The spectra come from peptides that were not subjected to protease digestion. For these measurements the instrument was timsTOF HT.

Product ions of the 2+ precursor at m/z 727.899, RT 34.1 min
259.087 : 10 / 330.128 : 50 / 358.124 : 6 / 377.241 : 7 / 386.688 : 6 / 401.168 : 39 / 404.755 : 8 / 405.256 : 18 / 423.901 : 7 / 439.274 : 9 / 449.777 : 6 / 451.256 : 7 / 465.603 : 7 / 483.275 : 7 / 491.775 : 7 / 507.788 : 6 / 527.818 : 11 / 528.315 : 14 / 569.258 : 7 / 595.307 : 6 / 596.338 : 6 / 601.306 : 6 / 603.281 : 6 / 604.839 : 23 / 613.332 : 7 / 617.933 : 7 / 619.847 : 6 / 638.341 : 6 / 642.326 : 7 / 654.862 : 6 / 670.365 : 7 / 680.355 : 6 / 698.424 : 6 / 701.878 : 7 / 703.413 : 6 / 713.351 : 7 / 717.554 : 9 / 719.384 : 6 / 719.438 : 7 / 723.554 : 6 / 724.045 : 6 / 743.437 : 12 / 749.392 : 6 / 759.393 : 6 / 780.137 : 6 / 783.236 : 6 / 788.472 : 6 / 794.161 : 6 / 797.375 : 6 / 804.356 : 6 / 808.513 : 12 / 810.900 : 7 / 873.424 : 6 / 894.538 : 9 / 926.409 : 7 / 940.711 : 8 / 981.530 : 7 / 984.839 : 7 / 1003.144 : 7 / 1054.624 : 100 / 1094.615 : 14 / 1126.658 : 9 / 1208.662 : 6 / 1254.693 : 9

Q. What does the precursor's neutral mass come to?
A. It comes to 1453.783 Da, via (m/z − 1.00728) × 2.

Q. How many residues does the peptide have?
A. Residue count: 13.

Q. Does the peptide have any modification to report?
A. Modifications to report: none.

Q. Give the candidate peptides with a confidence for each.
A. {"AEEAPTLRLINVE": "99%"}

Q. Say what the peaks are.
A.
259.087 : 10 [?] / 330.128 : 50 [b3] / 358.124 : 6 [?] / 377.241 : 7 [?] / 386.688 : 6 [?] / 401.168 : 39 [b4] / 404.755 : 8 [?] / 405.256 : 18 [?] / 423.901 : 7 [?] / 439.274 : 9 [?] / 449.777 : 6 [?] / 451.256 : 7 [?] / 465.603 : 7 [?] / 483.275 : 7 [?] / 491.775 : 7 [?] / 507.788 : 6 [?] / 527.818 : 11 [y9 2+] / 528.315 : 14 [y9 2+ isotope] / 569.258 : 7 [?] / 595.307 : 6 [?] / 596.338 : 6 [?] / 601.306 : 6 [?] / 603.281 : 6 [?] / 604.839 : 23 [b11 2+] / 613.332 : 7 [?] / 617.933 : 7 [?] / 619.847 : 6 [?] / 638.341 : 6 [?] / 642.326 : 7 [?] / 654.862 : 6 [?] / 670.365 : 7 [?] / 680.355 : 6 [?] / 698.424 : 6 [?] / 701.878 : 7 [?] / 703.413 : 6 [?] / 713.351 : 7 [?] / 717.554 : 9 [?] / 719.384 : 6 [p-NH3 2+] / 719.438 : 7 [?] / 723.554 : 6 [?] / 724.045 : 6 [?] / 743.437 : 12 [y6] / 749.392 : 6 [?] / 759.393 : 6 [?] / 780.137 : 6 [?] / 783.236 : 6 [?] / 788.472 : 6 [?] / 794.161 : 6 [?] / 797.375 : 6 [?] / 804.356 : 6 [?] / 808.513 : 12 [?] / 810.900 : 7 [?] / 873.424 : 6 [?] / 894.538 : 9 [?] / 926.409 : 7 [?] / 940.711 : 8 [?] / 981.530 : 7 [b9] / 984.839 : 7 [?] / 1003.144 : 7 [?] / 1054.624 : 100 [y9] / 1094.615 : 14 [b10] / 1126.658 : 9 [?] / 1208.662 : 6 [b11] / 1254.693 : 9 [y11]